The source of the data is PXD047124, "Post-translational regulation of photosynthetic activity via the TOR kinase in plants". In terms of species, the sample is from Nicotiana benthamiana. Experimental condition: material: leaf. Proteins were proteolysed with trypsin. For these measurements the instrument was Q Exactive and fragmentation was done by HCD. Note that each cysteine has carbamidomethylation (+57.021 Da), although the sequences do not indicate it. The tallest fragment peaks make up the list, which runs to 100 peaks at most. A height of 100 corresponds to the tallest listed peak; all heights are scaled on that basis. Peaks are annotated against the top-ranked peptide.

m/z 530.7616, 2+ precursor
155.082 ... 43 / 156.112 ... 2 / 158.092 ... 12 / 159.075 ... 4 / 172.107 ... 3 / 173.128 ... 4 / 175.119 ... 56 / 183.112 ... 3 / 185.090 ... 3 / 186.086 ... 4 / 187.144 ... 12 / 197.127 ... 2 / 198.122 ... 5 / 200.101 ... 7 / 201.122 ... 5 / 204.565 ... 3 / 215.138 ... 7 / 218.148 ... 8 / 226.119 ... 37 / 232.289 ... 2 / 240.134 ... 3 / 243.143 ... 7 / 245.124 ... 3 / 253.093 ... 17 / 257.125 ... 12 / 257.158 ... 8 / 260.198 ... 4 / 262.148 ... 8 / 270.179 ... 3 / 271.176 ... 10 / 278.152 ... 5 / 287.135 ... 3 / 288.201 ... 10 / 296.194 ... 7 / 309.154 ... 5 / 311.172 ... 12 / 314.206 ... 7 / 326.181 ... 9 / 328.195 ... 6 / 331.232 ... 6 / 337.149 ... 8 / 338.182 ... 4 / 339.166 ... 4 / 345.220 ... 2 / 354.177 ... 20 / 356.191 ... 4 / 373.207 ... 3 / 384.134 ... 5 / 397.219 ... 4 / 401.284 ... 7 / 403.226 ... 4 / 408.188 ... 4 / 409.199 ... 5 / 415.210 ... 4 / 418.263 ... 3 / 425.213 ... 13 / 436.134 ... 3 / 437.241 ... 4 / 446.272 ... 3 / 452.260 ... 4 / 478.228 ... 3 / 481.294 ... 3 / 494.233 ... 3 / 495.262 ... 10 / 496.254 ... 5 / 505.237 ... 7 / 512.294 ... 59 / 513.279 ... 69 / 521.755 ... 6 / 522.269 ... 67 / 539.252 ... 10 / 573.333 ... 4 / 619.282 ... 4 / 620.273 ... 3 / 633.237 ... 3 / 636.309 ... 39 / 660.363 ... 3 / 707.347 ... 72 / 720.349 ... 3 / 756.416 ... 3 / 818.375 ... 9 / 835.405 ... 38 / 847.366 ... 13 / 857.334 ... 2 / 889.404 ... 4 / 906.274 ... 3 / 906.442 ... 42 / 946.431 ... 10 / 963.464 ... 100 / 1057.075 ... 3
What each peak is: y1 +R = 175.119; y2 +S = 262.148; y4 +PY = 522.269; y6 +AN = 707.347; y7 +Q = 835.405; y8 +A = 906.442; y9 +G = 963.464; b2 +PG = 155.082; b3 +A = 226.119; b4 +Q = 354.177; b5 +A = 425.213; b6 +N = 539.252; b7 +P = 636.309; y1-NH3 = 158.092; y2-NH3 = 245.124; y4-NH3 = 505.237; y7-NH3 = 818.375; y7-H2O 2+ = 409.199; y9-NH3 = 946.431; b4-NH3 = 337.149; b5-NH3 = 408.188; b7-NH3 = 619.282; a3 = 198.122; a4 = 326.181; a5 = 397.219; precursor-H2O 2+ = 521.755; AQ-CO internal = 172.107; AN internal = 186.086; AQ internal = 200.101; GAQ internal = 257.125
Leading candidate: PGAQANPYSR
Reliability: 99%
Mods: none
Elemental formula: C45H69N15O15
Cleavages seen: 9 of 9
Observed mass: 1059.509 Da